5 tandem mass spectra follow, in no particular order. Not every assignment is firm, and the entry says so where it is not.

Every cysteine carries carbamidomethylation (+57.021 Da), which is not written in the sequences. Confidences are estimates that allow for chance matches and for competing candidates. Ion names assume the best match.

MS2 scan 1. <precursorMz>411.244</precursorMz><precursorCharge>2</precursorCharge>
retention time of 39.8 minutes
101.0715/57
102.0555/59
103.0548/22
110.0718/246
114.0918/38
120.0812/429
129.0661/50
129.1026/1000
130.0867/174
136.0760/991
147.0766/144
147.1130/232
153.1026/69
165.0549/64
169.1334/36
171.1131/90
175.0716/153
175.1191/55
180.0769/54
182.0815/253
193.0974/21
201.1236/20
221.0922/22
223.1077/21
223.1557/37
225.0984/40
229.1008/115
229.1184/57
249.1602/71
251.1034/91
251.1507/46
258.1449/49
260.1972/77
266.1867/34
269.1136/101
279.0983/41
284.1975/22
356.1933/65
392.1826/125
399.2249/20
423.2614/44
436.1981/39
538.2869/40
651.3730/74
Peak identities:
147.1130: y1 +K
260.1972: y2 +L
423.2614: y3 +Y
538.2869: y4 +N[Deamidated]
651.3730: y5 +I
171.1131: b2 +GI
284.1975: b3 +I
399.2249: b4 +N[Deamidated]
129.1026: y1-H2O
130.0867: y1-NH3
153.1026: b2-H2O
266.1867: b3-H2O
392.1826: int. IN[Deamidated]Y
136.0760: Imm-Y
Putative peptide: GIIN[Deamidated]YLK (prob. 0.99)
Formula: C39H64N8O11; Matched intensity: 55%; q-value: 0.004

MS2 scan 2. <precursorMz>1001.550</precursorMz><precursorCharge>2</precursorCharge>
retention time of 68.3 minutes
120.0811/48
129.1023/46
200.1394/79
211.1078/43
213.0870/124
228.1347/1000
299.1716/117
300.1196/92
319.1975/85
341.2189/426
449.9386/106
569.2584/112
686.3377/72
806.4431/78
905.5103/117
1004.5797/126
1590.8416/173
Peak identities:
319.1975: y3 +ATK
806.4431: y8
905.5103: y9 +V
1004.5797: y10 +V
1590.8416: y16
228.1347: b2 +IN
341.2189: b3 +L
129.1023: y1-H2O
211.1078: b2-NH3
200.1394: a2
213.0870: int. PD
299.1716: int. NLA
300.1196: int. PDS
Putative peptide: INLAPDSTSVVVSGLMVATK (prob. 0.90)
Formula: C87H152N22O29S; Matched intensity: 88%; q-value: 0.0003

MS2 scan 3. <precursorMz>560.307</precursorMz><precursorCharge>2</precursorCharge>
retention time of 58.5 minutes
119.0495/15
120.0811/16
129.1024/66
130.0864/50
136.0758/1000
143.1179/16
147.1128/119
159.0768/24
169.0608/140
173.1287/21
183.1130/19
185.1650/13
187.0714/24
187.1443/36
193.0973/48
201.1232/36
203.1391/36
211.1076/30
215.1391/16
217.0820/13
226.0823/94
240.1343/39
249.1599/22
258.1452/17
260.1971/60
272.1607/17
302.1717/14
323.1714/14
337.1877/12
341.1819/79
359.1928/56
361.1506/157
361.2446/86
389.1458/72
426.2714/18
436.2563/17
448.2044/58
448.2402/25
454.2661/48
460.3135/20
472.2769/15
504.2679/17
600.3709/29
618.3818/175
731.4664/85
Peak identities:
147.1128: y1 +K
260.1971: y2 +I
361.2446: y3 +T
460.3135: y4 +V
618.3818: y6 +GT
731.4664: y7 +L
169.0608: b2 +AN[Ammonia-loss]
226.0823: b3 +G
389.1458: b4 +Y
129.1024: y1-H2O
130.0864: y1-NH3
600.3709: y6-H2O
361.1506: a4
159.0768: int. GT
173.1287: int. TV-CO
183.1130: int. TV-H2O
187.1443: int. TI-CO
201.1232: int. TV
215.1391: int. TI
240.1343: int. GTV-H2O
258.1452: int. GTV
272.1607: int. LGT
302.1717: int. TVT
359.1928: int. GTVT
136.0758: Imm-Y
Putative peptide: AN[Ammonia-loss]GYLGTVTIK (prob. 0.75)

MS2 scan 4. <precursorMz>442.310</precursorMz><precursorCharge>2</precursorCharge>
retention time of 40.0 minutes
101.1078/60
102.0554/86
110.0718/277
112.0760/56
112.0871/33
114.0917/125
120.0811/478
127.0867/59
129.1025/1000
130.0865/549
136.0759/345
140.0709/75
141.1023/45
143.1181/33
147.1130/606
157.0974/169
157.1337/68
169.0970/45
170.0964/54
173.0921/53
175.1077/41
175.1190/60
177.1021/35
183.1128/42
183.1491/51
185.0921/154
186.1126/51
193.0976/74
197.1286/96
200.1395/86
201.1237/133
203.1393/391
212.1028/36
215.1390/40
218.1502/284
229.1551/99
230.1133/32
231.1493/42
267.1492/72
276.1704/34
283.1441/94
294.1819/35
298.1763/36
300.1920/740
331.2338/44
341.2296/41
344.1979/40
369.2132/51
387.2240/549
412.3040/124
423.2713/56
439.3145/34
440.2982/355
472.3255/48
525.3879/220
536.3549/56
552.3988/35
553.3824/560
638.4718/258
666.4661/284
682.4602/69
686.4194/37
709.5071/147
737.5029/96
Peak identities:
147.1130: y1 +K
218.1502: y2 +A
331.2338: y3 +L
341.2296: b3 +RAL
440.2982: b4 +V
553.3824: b5 +I
666.4661: b6 +L
737.5029: b7 +A
129.1025: y1-H2O
130.0865: y1-NH3
200.1395: y2-H2O
201.1237: y2-NH3
423.2713: b4-NH3
536.3549: b5-NH3
412.3040: a4
525.3879: a5
638.4718: a6
709.5071: a7
101.1078: Imm-K
112.0871: Imm-R-NH3
Putative peptide: RALVILAK (prob. 0.75)

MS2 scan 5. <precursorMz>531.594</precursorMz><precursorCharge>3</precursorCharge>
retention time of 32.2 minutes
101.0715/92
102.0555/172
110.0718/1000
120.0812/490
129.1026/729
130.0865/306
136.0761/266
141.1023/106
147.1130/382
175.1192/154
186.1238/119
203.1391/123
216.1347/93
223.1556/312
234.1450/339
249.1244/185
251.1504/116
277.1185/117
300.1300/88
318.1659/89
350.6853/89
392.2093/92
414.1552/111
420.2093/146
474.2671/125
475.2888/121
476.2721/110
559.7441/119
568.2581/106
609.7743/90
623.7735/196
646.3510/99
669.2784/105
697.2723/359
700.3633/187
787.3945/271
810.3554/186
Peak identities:
147.1130: y1 +K
234.1450: y2 +S
475.2888: y4 +QI
646.3510: y6 +NG
392.2093: y7(2+) +H
414.1552: b3 +CRN[Ammonia-loss]
697.2723: b6 +PGE
810.3554: b7 +L
559.7441: b10(2+) +HNG
623.7735: b11(2+) +Q
129.1026: y1-H2O
130.0865: y1-NH3
216.1347: y2-H2O
669.2784: a6
223.1556: int. LH-CO
251.1504: int. LH
300.1300: int. NGQ
101.0715: Imm-Q
102.0555: Imm-E
110.0718: Imm-H
Putative peptide: CRN[Ammonia-loss]PGELHNGQISK (prob. 0.70)

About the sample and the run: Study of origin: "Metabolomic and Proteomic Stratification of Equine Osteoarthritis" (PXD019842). The sample was obtained from Equus caballus. Synovial fluid from horses with varying osteoarthritis severity was analysed by label-free proteomics, both native and after ProteoMiner depletion. The study aims to find protein markers that stratify osteoarthritis severity. Synovial fluid treated with hyaluronidase and filtered; native or ProteoMiner-depleted; trypsin (plus Lys-C for depleted) digestion; nanoLC Q Exactive, 60, 90 or 120 min gradients. Protease for the digest: trypsin. Tandem mass spectra were obtained on Q Exactive.